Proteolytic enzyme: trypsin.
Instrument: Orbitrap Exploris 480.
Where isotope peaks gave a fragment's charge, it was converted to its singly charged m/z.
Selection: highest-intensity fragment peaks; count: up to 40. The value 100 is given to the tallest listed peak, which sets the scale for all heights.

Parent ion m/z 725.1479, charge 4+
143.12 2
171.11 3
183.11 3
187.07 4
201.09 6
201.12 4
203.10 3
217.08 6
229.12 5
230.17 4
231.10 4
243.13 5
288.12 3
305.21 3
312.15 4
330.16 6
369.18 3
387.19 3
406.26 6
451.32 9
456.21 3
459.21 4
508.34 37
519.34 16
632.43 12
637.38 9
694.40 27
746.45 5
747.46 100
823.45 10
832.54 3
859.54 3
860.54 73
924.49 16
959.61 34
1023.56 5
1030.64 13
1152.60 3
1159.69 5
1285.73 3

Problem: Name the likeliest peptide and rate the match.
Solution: (tmtpro)-TLIDLVAESGISELEVTEGEGK(tmtpro)
ID confidence: 90%

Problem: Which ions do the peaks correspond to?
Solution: 747.46 [b4], 860.54 [b5], 508.34 [y2], 959.61 [b6], 694.40 [y4], 519.34 [b2], 924.49 [y6], 1030.64 [b7], 632.43 [b3], 823.45 [y5], 637.38 [y3], 451.32 [y1], 201.09 [int AE], 217.08 [int ES], 330.16 [int ISE], 406.26 [b1], 229.12 [int ID], 243.13 [int EL], 1159.69 [b8], 1023.56 [y7], 201.12 [int IS], 231.10 [int TE], 312.15 [int ISE-H2O], 459.21 [int SELE], 187.07 [int EG], 1285.73 [b10-H2O], 203.10 [int TE-CO], 305.21 [whole tag], 288.12 [int AES], 183.11 [int IS-H2O], 1152.60 [y8], 171.11 [int VA], 832.54 [a5], 387.19 [int VAES], 143.12 [int VA-CO]

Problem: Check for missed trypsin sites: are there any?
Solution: No missed sites.

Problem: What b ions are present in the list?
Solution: b1, b2, b3, b4, b5, b6, b7 and b8.

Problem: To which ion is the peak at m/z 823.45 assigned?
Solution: The ion y5 gives the peak at m/z 823.45; it corresponds to the last 5 residues (EGEGK), charge 1+.